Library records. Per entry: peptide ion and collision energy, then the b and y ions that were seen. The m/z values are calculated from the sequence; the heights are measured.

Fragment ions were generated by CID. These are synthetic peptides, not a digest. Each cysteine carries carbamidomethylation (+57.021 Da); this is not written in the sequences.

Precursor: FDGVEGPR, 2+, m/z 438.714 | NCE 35
175.119; 4 = y1
229.622; 6 = y4(2+)
263.103; 33 = b2
272.172; 7 = y2
279.156; 1 = y5(2+)
307.666; 2 = y6(2+)
320.124; 9 = b3
329.193; 45 = y3
365.180; 2 = y7(2+)
419.193; 64 = b4
458.236; 100 = y4
548.235; 13 = b5
557.304; 11 = y5
605.257; 3 = b6
614.326; 75 = y6
702.309; 1 = b7
729.353; 12 = y7

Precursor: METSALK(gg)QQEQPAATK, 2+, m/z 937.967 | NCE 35
319.198; 9 = y3
362.138; 3 = b3
390.235; 4 = y4
487.287; 100 = y5
502.247; 6 = b8(2+)
520.207; 6 = b5
615.346; 31 = y6
621.826; 5 = y10(2+)
633.291; 12 = b6
678.367; 8 = y11(2+)
713.886; 9 = y12(2+)
743.354; 3 = b12(2+)
744.389; 26 = y7
757.402; 20 = y13(2+)
778.872; 2 = b13(2+)
807.926; 37 = y14(2+)
814.391; 3 = b14(2+)
864.915; 9 = b15(2+)
872.447; 43 = y8
875.429; 41 = b7
1000.506; 60 = y9
1003.488; 18 = b8
1131.546; 13 = b9
1242.644; 59 = y10
1260.589; 26 = b10
1355.728; 30 = y11
1388.647; 76 = b11
1426.765; 8 = y12
1485.700; 2 = b12
1513.797; 3 = y13
1556.737; 13 = b13
1614.845; 1 = y14
1627.774; 17 = b14
1728.822; 3 = b15

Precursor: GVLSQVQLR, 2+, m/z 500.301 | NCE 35
157.097; 2 = b2
175.119; 11 = y1
270.181; 1 = b3
288.203; 96 = y2
416.262; 9 = y3
471.790; 5 = y8(2+)
485.272; 6 = b5
584.340; 3 = b6
712.399; 100 = b7
825.483; 11 = b8
843.505; 8 = y7

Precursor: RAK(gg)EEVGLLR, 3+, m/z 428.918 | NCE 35
175.119; 4 = y1
201.147; 1 = y3(2+)
228.146; 4 = b2
229.658; 2 = y4(2+)
235.645; 2 = b3(2+)
279.192; 10 = y5(2+)
288.203; 11 = y2
300.167; 9 = b4(2+)
343.713; 1 = y6(2+)
364.688; 17 = b5(2+)
401.287; 12 = y3
408.235; 3 = y7(2+)
414.222; 77 = b6(2+)
442.733; 4 = b7(2+)
458.309; 100 = y4
470.283; 4 = b3
499.275; 6 = b8(2+)
529.304; 39 = y8(2+)
555.817; 3 = b9(2+)
557.377; 30 = y5
599.326; 5 = b4
686.420; 4 = y6
728.369; 7 = b5

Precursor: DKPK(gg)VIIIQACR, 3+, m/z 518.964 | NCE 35
175.119; 3 = y1
244.129; 9 = b2
267.626; 4 = y4(2+)
324.168; 31 = y5(2+)
335.150; 17 = y2
341.182; 3 = b3
380.710; 14 = y6(2+)
398.240; 19 = b6(2+)
406.187; 67 = y3
437.252; 10 = y7(2+)
454.782; 62 = b7(2+)
486.787; 5 = y8(2+)
511.324; 50 = b8(2+)
534.245; 94 = y4
575.353; 55 = b9(2+)
583.320; 3 = b4
607.856; 2 = y9(2+)
610.872; 17 = b10(2+)
647.329; 100 = y5
656.382; 24 = y10(2+)
682.388; 18 = b5
690.887; 5 = b11(2+)
720.429; 4 = y11(2+)
760.413; 24 = y6
795.472; 24 = b6
873.497; 3 = y7
908.556; 25 = b7
1021.640; 3 = b8

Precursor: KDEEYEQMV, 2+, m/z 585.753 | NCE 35
244.129; 3 = b2
249.127; 21 = y2
251.611; 1 = b4(2+)
373.172; 6 = b3
377.185; 15 = y3
397.664; 9 = b6(2+)
461.693; 17 = b7(2+)
502.214; 23 = b4
506.228; 21 = y4
527.213; 100 = b8(2+)
665.278; 42 = b5
669.291; 16 = y5
794.320; 36 = b6
798.334; 7 = y6
922.379; 87 = b7
927.376; 6 = y7
1042.403; 6 = y8
1053.419; 52 = b8

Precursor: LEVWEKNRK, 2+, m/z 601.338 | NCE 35
243.134; 26 = b2
303.214; 3 = y2
337.701; 1 = y5(2+)
342.202; 11 = b3
417.257; 27 = y3
430.741; 31 = y6(2+)
450.235; 2 = b7(2+)
480.275; 100 = y7(2+)
528.282; 47 = b4
544.796; 20 = y8(2+)
545.352; 46 = y4
657.324; 9 = b5
674.394; 36 = y5
785.419; 3 = b6
860.474; 41 = y6
899.462; 3 = b7
959.542; 17 = y7
1055.563; 5 = b8

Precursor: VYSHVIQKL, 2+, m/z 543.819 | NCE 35
251.173; 4 = y4(2+)
260.197; 34 = y2
263.139; 19 = b2
300.708; 2 = y5(2+)
350.171; 9 = b3
369.237; 16 = y6(2+)
388.255; 14 = y3
412.753; 82 = y7(2+)
414.224; 7 = b7(2+)
478.272; 62 = b8(2+)
487.230; 61 = b4
494.285; 39 = y8(2+)
501.340; 40 = y4
586.298; 49 = b5
600.408; 32 = y5
699.382; 52 = b6
737.467; 30 = y6
824.499; 90 = y7
827.441; 100 = b7
955.536; 7 = b8
987.562; 6 = y8